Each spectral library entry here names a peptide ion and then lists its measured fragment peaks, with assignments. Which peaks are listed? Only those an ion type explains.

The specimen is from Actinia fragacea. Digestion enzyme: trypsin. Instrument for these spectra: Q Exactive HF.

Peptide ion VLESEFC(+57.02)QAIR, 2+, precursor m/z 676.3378
(102.055, 139) "imm(E)"
(120.081, 139) "imm(F)"
(175.119, 263) "y1"
(185.164, 999) "a2"
(199.071, 57) "int(ES-H2O)"
(200.103, 124) "int(QA)"
(213.159, 528) "b2"
(215.139, 120) "int(LE-CO)"
(217.082, 98) "int(ES)"
(243.133, 135) "int(LE)"
(288.203, 100) "y2"
(342.200, 74) "b3"
(359.239, 121) "y3"
(411.222, 46) "b4-H2O"
(487.297, 108) "y4"
(647.328, 303) "y5"
(794.396, 509) "y6"
(905.432, 36) "y7-H2O"
(923.439, 240) "y7"
(1010.470, 768) "y8"
(1121.501, 159) "y9-H2O"
(1139.512, 946) "y9"
(1252.595, 117) "y10"
Match confidence: almost certain

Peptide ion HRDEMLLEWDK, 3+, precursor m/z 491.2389
(102.055, 233) "imm(E)"
(104.053, 139) "imm(M)"
(110.071, 368) "imm(H)"
(129.102, 891) "y1-H2O"
(130.086, 605) "y1-NH3"
(147.112, 999) "y1"
(159.091, 359) "imm(W)"
(262.138, 254) "y2"
(269.620, 387) "b4++"
(335.140, 228) "b5++"
(391.682, 195) "b6++"
(448.218, 248) "y3"
(538.233, 245) "b4"
(577.258, 204) "y4"
(669.275, 390) "b5"
(690.342, 155) "y5"
(754.359, 146) "a6"
(782.353, 287) "b6"
Match confidence: almost certain

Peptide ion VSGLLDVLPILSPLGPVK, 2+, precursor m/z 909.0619
(171.112, 19) "int(GL)"
(187.107, 28) "b2"
(211.144, 20) "int(LP)"
(213.159, 19) "int(VL)"
(226.118, 77) "b3-H2O"
(244.128, 85) "b3"
(258.144, 101) "int(SGL)"
(324.227, 22) "int(LPI)"
(328.186, 59) "int(LDV)"
(329.217, 130) "a4"
(342.202, 18) "int(LLD)"
(343.233, 48) "y3"
(357.212, 83) "b4"
(371.227, 85) "int(SGLL)"
(399.223, 32) "int(GLLD)"
(400.254, 81) "y4"
(411.259, 48) "int(PILS)"
(441.270, 17) "int(LLDV)"
(442.302, 36) "a5"
(470.296, 59) "b5"
(557.327, 29) "a6"
(567.312, 97) "b6-H2O"
(585.322, 189) "b6"
(610.390, 279) "y6"
(621.396, 20) "int(PILSPL)"
(656.394, 37) "a7"
(666.380, 33) "b7-H2O"
(680.392, 27) "y7-NH3"
(684.391, 86) "b7"
(697.422, 169) "y7"
(797.474, 28) "b8"
(810.505, 72) "y8"
(923.592, 23) "y9"
(1020.642, 999) "y10"
(1133.726, 297) "y11"
(1232.793, 78) "y12"
(1347.821, 172) "y13"
(1460.905, 79) "y14"
Match confidence: almost certain

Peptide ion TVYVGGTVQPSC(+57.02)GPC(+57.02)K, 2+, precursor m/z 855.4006
(129.102, 56) "y1-H2O"
(136.075, 406) "imm(Y)"
(173.128, 320) "a2"
(201.123, 449) "b2"
(235.143, 235) "int(VY-CO)"
(263.138, 114) "int(VY)"
(315.166, 48) "int(VGGT)"
(320.161, 40) "int(YVG)"
(364.185, 575) "b3"
(404.195, 87) "y3"
(461.216, 105) "y4"
(559.284, 62) "b6-H2O"
(621.244, 158) "y5"
(660.335, 82) "b7-H2O"
(664.810, 33) "y13-H2O++"
(708.277, 83) "y6"
(787.318, 58) "y7-H2O"
(805.330, 999) "y7"
(915.377, 74) "y8-H2O"
(916.363, 274) "y8-NH3"
(933.386, 118) "y8"
(1032.457, 232) "y9"
(1133.500, 97) "y10"
(1190.529, 179) "y11"
(1229.536, 100) "y12-H2O"
(1230.519, 34) "y12-NH3"
(1247.547, 769) "y12"
(1346.617, 175) "y13"
(1509.674, 112) "y14"
Match confidence: almost certain

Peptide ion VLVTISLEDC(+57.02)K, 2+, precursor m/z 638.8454
(102.055, 80) "imm(E)"
(129.102, 193) "y1-H2O"
(130.086, 84) "y1-NH3"
(147.112, 169) "y1"
(173.127, 136) "int(VT-CO)"
(183.112, 143) "int(VT-H2O)"
(185.164, 894) "a2"
(201.122, 346) "int(VT)"
(213.159, 999) "b2"
(307.142, 407) "y2"
(312.228, 109) "b3"
(422.169, 258) "y3"
(551.208, 126) "y4"
(664.292, 176) "y5"
(751.325, 509) "y6"
(864.409, 323) "y7"
(965.453, 579) "y8"
(1064.520, 347) "y9"
Match confidence: almost certain